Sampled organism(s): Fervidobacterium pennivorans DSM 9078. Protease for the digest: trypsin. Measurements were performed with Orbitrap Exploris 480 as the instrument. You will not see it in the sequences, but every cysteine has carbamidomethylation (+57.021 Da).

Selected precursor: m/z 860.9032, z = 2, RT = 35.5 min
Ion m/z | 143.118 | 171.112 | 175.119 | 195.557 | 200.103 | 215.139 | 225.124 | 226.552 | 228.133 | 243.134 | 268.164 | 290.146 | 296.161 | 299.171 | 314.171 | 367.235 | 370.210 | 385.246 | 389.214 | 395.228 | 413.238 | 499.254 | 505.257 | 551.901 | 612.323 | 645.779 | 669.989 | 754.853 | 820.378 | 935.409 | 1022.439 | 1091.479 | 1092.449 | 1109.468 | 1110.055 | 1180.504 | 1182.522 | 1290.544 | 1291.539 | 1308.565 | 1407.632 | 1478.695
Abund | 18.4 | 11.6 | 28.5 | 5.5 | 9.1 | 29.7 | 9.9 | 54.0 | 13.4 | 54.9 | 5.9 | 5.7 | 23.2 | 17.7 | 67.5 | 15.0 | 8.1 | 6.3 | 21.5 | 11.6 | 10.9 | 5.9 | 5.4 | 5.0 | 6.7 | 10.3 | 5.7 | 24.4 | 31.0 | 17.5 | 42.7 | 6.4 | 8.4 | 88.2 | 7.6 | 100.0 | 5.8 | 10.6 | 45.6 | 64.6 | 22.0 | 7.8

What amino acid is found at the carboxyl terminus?
That is arginine (R).

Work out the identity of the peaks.
internal-AV-CO	143.118
internal-AV	171.112
y1	175.119
internal-QA	200.103
a2	215.139
b2-H2O	225.124
internal-VQ	228.133
b2	243.134
y2	290.146
b3-H2O	296.161
internal-AVQ	299.171
b3	314.171
internal-AVQA	370.210
a4	385.246
y3	389.214
b4-H2O	395.228
b4	413.238
y12-H2O++	645.779
y7	820.378
y8	935.409
y9	1022.439
y10-NH3	1092.449
y10	1109.468
y11	1180.504
y12-H2O	1290.544
y12-NH3	1291.539
y12	1308.565
y13	1407.632

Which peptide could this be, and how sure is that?
ELAVQASSDTNTDVDR [99%]

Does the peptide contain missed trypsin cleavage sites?
No.

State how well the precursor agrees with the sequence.
The m/z should be 860.9028 in theory, so the error is +0.4 ppm.

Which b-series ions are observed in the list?
b2, b3 and b4.